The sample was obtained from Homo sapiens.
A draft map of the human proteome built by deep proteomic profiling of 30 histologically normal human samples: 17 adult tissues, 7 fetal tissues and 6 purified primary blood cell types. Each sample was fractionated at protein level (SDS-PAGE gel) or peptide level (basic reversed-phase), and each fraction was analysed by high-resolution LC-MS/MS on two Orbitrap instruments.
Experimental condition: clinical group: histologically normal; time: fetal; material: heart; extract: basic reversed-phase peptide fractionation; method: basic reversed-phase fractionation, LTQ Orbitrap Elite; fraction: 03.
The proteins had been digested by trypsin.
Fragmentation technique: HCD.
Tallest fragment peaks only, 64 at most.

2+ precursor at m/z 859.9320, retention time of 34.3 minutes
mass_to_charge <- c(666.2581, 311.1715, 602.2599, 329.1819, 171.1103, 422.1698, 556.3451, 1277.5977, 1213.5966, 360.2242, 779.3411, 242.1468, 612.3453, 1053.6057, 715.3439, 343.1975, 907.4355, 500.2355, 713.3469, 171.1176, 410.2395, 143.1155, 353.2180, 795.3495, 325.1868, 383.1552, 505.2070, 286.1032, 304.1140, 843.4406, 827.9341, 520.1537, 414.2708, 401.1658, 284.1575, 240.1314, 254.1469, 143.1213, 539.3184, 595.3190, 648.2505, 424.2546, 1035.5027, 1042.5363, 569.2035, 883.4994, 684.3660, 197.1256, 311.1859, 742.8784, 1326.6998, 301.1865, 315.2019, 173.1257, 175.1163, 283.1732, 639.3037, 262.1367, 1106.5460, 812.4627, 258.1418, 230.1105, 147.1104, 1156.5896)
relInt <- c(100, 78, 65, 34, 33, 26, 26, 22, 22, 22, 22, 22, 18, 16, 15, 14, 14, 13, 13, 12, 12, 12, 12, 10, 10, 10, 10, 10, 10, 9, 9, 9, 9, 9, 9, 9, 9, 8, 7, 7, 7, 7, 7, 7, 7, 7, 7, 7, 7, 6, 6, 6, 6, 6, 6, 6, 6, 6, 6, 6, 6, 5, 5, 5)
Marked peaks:
  143.1155 a2
  147.1104 y1
  171.1103 b2
  242.1468 b3
  262.1367 y2
  301.1865 a4
  311.1715 b4-H2O
  329.1819 b4
  343.1975 int(AASI)
  422.1698 y3
  424.2546 b5-H2O
  505.2070 y4-CH4SO
  520.1537 int(PM[Oxidation]C[Carbamidomethyl]D)
  569.2035 y4
  595.3190 b7-H2O
  602.2599 y5-CH4SO
  639.3037 y11++
  648.2505 y5-H2O
  666.2581 y5
  684.3660 b8
  715.3439 y6-CH4SO
  779.3411 y6
  827.9341 parent-CH4SO++
  843.4406 y7-CH4SO
  907.4355 y7
  1035.5027 y8
  1042.5363 y9-CH4SO
  1053.6057 b11
  1106.5460 y9
  1213.5966 y11-CH4SO
  1277.5977 y11
Candidate sequences:
1) VAASIGNAQKLPM[Oxidation]C[Carbamidomethyl]DK | firm
Elemental formula: C71H123N21O24S2
Precursor mass error: +0.2 ppm
Backbone bonds with an ion: 13 of 15
Source protein: PDZ and LIM domain protein 1 (PDLIM1, O00151)
Protein positions: 247-262
Species: Homo sapiens
Stretches of unproven order: V1-A2, G6-N7